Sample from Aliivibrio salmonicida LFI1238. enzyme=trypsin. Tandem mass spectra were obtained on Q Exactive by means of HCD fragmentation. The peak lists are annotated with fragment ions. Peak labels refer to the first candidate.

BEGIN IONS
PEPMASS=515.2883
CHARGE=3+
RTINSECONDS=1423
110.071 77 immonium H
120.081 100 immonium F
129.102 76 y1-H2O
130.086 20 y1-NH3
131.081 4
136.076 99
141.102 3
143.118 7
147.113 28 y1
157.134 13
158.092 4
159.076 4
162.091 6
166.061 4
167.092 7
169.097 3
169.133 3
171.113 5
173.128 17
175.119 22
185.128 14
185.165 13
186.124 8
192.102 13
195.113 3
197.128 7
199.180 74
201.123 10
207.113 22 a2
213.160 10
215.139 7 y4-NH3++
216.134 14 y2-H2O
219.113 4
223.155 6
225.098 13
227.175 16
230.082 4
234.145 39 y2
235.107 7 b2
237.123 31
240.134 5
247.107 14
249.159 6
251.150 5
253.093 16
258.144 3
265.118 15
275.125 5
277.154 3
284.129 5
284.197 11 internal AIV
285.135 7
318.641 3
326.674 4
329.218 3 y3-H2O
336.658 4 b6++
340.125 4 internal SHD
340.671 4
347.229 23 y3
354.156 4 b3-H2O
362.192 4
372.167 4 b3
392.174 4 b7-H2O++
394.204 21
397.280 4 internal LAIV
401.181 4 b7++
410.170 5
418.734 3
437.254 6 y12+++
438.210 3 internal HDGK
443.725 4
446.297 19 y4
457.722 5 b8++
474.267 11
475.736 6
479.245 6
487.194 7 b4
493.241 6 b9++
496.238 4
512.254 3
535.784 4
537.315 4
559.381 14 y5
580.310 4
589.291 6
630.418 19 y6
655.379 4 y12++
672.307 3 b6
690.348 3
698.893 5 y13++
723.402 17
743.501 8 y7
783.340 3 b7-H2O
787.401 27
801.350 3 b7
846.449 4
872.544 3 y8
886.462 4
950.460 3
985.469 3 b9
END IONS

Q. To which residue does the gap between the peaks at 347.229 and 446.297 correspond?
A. The interval measures 99.068 and matches valine (V), residue mass 99.068.

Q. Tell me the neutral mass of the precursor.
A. 1542.843 Da, obtained as 3 × (m/z − 1.00728).

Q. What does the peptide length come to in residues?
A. Length: 14 residues.

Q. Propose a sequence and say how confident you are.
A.
  FSHDGKELAIVLSK [99%]